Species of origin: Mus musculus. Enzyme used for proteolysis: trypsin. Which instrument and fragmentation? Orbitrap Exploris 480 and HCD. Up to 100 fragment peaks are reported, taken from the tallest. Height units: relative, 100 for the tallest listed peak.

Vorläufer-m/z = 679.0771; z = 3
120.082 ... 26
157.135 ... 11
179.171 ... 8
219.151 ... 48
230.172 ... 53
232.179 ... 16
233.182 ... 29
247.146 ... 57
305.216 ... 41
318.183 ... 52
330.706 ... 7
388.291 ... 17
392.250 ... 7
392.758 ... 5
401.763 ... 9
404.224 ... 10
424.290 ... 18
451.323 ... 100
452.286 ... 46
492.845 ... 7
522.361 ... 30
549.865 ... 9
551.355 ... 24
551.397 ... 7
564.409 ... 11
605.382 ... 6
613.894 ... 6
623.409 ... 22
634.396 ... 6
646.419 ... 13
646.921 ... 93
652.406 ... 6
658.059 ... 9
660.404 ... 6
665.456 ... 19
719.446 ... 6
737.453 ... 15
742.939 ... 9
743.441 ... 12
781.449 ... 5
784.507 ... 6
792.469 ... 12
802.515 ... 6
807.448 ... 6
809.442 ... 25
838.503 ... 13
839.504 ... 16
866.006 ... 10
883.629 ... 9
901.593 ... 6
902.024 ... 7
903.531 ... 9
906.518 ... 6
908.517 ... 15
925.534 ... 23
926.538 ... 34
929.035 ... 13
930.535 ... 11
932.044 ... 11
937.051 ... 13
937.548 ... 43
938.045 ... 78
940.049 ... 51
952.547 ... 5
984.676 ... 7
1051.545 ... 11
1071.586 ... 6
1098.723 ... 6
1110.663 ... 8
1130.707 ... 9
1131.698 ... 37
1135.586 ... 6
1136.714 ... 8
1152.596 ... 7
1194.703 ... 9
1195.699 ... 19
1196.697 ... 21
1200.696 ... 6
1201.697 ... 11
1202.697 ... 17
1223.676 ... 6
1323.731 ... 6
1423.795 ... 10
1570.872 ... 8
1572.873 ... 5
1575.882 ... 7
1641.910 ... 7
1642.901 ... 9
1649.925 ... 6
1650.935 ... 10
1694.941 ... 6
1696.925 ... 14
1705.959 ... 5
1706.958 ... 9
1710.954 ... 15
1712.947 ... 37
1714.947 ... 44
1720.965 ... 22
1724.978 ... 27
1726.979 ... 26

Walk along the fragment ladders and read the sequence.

Precursor: m/z 679.0771; charge: 3+; neutral mass: 2034.209 Da.

y series, read from the C-terminus, starting from water plus a proton (19.018):
y1 451.323: +432.305 = K(+304.21)
y2 883.629: +432.306 = K(+304.21)
y3 984.676: +101.047 = T
y4 1098.723: +114.047 = N
Interval from the last y ion to the full peptide (MH+): 936.49 = an unresolved gap

The b ladder begins at 1.007 (a proton) and is read from the N-terminus:
b1 452.286: +451.279 = F with the terminal +304.21
b2 551.355: +99.069 = V
b4 809.442: +258.087 = possibly E + E
b6 1051.545: +242.103 = perhaps N + Q (order unknown)
b7 1152.596: +101.051 = T
Spacing between the final b ion and MH+ minus water: 864.61 = possibly K(+304.21) + K(+304.21)

b 809.442 plus y 1098.723 differs from the neutral mass plus two protons by 128.06 = Q

Partial sequence: [+304.2071]-FV{258.087}QNTK[+304.2071]K[+304.2071].

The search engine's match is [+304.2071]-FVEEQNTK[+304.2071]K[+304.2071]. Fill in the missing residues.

The gap of 258.087 is EE, calculated 258.085.
The whole peptide comes to 2034.193 Da, against 2034.209 measured.

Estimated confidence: 0.99
Ions assigned:
* 451.323 = y1
* 883.629 = y2
* 984.676 = y3
* 492.845 = y3 2+
* 1098.723 = y4
* 549.865 = y4 2+
* 613.894 = y5 2+
* 742.939 = y7 2+
* 792.469 = y8 2+
* 452.286 = b1
* 551.355 = b2
* 809.442 = b4
* 1051.545 = b6
* 1152.596 = b7
* 605.382 = y5-NH3 2+
* 424.290 = a1
* 652.406 = a3
* 781.449 = a4
* 120.082 = imm(F)
* 305.216 = intact tag
* 743.441 = y7 2+ iso1